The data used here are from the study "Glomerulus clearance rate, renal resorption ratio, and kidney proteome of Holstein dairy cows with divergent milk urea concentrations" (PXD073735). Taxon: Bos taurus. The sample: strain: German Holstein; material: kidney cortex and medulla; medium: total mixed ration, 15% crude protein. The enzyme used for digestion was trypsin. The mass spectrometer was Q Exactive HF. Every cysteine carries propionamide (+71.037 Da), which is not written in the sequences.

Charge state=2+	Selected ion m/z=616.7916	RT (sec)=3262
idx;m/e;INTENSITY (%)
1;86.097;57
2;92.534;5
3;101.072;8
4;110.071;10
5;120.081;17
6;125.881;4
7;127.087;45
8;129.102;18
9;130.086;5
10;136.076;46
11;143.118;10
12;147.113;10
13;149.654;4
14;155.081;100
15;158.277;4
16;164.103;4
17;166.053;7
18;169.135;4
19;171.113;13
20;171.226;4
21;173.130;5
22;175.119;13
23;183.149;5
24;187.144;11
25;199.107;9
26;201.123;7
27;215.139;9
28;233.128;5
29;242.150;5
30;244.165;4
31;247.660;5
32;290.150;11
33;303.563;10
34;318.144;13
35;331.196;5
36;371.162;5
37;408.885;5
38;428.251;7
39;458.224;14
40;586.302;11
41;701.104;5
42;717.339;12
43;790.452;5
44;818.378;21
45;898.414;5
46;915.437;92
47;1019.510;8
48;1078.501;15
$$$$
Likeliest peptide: GPYPTMYTFR, probability 0.99
Formula: C58H81N13O15S | Precursor mass error: -0.8 ppm | Matched intensity: 62% | From protein: Methylmalonyl-CoA mutase, mitochondrial (MMUT, Q9GK13) | Residues: 94-103 | Organism: Bos taurus
Ions assigned:
175.119: y1
586.302: y4
717.339: y5
818.378: y6
915.437: y7
458.224: y7++
1078.501: y8
155.081: b2
318.144: b3
898.414: y7-NH3
127.087: a2
290.150: a3
171.113: int PT-CO
199.107: int PT
120.081: imm F
136.076: imm Y